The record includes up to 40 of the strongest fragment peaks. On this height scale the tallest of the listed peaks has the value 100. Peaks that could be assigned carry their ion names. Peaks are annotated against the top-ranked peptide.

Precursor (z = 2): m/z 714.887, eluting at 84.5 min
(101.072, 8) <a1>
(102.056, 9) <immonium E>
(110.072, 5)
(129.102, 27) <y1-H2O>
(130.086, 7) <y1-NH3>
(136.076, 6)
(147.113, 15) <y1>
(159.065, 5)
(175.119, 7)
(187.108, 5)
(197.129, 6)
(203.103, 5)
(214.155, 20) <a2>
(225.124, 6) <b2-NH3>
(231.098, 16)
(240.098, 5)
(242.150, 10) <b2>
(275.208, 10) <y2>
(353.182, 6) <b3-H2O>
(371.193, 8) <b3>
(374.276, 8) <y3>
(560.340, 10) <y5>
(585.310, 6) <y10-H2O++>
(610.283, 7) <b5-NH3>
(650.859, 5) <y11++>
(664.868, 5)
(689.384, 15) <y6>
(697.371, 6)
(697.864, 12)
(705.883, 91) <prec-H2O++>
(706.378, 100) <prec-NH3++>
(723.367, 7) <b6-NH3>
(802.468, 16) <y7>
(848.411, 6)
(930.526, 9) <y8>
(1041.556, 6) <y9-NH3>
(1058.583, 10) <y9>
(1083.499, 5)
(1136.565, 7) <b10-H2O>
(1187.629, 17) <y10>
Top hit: QLEQQLEGEVKK
Estimated confidence: 0.99
Modified residues: none
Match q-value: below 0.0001
Residues the ladder does not order: G8-E9

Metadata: Species of origin: Drosophila melanogaster. Experimental condition: strain: S2R+; material: cells; genotype: control knockdown (lacZ dsRNA). The peptides result from digestion with trypsin. Data were collected with HCD fragmentation on Q Exactive Plus.